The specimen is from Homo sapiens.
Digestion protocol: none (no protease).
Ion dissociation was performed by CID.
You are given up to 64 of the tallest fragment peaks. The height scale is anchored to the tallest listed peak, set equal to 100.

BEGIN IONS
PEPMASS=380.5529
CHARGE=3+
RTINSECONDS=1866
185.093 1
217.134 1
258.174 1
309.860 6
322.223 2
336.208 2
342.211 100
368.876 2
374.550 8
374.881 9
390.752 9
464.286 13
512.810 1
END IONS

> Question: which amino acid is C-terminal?
Arginine (R)

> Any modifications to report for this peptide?
No modification to report.

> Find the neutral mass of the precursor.
In daltons, 1138.637, from (m/z − 1.00728) × 3.

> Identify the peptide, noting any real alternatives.
DPFHKAIRR
Assignment confidence: 0.99
Close rivals: nothing close

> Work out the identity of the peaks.
- 185.093: a2
- 258.174: y4 2+
- 309.860: y7 3+
- 322.223: y5 2+
- 342.211: y8 3+
- 374.550: precursor-H2O 3+
- 374.881: precursor-NH3 3+
- 390.752: y6 2+
- 464.286: y7 2+
- 512.810: y8 2+